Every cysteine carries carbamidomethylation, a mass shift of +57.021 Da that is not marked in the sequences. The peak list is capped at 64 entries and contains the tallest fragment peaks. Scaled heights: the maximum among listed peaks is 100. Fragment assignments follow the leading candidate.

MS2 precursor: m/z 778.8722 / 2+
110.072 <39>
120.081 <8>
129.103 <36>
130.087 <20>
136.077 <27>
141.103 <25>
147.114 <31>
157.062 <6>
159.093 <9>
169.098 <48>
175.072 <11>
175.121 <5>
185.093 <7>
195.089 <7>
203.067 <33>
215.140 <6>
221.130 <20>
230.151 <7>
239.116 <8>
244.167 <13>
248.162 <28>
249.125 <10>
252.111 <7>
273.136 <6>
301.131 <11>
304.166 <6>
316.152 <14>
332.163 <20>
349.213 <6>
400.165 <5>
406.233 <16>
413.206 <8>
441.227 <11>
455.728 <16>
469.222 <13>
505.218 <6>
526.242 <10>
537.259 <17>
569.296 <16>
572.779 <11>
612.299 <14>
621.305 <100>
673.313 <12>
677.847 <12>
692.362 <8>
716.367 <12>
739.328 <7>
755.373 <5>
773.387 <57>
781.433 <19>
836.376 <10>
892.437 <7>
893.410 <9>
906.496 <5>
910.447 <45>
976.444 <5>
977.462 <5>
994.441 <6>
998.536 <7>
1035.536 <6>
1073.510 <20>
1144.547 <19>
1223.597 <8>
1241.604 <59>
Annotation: y(11)^2 = 621.305 | y(11) = 1241.604 | y(7) = 773.387 | internal-PA = 169.098 | y(8) = 910.447 | imm(H) = 110.072 | y(1)-H2O = 129.103 | b(2) = 203.067 | y(1) = 147.114 | y(2) = 248.162 | imm(Y) = 136.077 | internal-PA-CO = 141.103 | internal-PAY = 332.163 | y(1)-NH3 = 130.087 | y(9) = 1073.510 | y(10) = 1144.547 | y(9)^2 = 537.259 | y(4) = 406.233 | y(5) = 569.296 | y(8)^2 = 455.728 | y(11)-H2O^2 = 612.299 | b(3) = 316.152 | internal-PAYH = 469.222 | y(6) = 716.367 | y(12)^2 = 677.847 | internal-PAYHGF = 673.313 | internal-YH = 301.131 | y(10)^2 = 572.779 | a(2) = 175.072 | internal-PAYHG = 526.242 | y(11)-H2O = 1223.597 | imm(F) = 120.081 | b(4) = 413.206 | internal-HG = 195.089 | y(2)-H2O = 230.151 | y(8)-H2O = 892.437 | y(3) = 349.213 | internal-YH-CO = 273.136 | y(7)-H2O = 755.373
Putative peptide: SDIPAYHGFYGTTK [highly likely, 90%]
Share of listed intensity explained: 81%
Protein match: Probable circularly permuted 1,3-beta-glucanase PGA52 (PGA52, Q59L72)
Organism: Candida albicans
Neutral mass: 1555.730 Da

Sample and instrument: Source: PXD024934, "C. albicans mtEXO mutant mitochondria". The specimen is from Candida albicans. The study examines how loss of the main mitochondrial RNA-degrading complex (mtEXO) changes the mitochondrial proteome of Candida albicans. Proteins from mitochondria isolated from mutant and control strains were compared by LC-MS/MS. Experimental condition: material: isolated mitochondria; extract: FASP trypsin digest. Digestion protease: trypsin. Note that the data were acquired on LTQ Orbitrap Elite with HCD fragmentation.